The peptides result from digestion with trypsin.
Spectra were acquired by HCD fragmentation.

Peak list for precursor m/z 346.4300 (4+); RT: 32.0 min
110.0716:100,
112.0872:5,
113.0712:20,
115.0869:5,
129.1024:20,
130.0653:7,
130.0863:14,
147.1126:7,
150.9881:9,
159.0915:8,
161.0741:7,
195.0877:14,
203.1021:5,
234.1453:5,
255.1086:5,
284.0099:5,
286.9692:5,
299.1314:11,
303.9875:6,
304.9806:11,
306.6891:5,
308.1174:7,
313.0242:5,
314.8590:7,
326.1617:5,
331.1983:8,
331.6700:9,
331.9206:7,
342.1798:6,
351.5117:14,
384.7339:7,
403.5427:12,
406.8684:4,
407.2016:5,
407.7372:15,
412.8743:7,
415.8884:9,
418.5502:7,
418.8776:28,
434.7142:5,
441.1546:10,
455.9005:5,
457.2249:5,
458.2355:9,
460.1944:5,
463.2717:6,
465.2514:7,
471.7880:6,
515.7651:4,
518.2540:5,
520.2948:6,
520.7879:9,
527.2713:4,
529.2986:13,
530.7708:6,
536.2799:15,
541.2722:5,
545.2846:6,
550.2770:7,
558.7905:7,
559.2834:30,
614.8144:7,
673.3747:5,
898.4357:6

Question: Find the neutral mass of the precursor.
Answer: 1381.691 Da, the result of (m/z minus 1.00728) times 4.

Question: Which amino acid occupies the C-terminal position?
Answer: Lysine (K).

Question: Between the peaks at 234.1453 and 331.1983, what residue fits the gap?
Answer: gap=97.0530; residue=proline (P); residue mass=97.0528

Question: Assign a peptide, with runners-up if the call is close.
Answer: HGMDRLWRPSK (90%)

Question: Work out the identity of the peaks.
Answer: 147.1126 y1 | 234.1453 y2 | 331.1983 y3 | 673.3747 y5 | 471.7880 y7^2+ | 314.8590 y7^3+ | 529.2986 y8^2+ | 415.8884 y10^3+ | 195.0877 b2 | 441.1546 b4 | 299.1314 b5^2+ | 351.5117 b8^3+ | 412.8743 b10^3+ | 129.1024 y1-18 | 130.0863 y1-17 | 463.2717 y7-17^2+ | 520.2948 y8-18^2+ | 520.7879 y8-17^2+ | 614.8144 y10-17^2+ | 308.1174 b3-18 | 518.2540 b8-17^2+ | 342.1798 precursor-17^4+ | 460.1944 internal GMDR | 527.2713 internal WRPS | 110.0716 Imm-H | 112.0872 Imm-R-17 | 159.0915 Imm-W

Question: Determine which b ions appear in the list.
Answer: b2, b4, b5, b8 and b10.

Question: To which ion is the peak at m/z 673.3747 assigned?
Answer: m/z 673.3747 corresponds to y5, i.e. the last 5 residues (WRPSK), charge 1+.

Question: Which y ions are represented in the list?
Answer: y1, y2, y3, y5, y7, y8 and y10.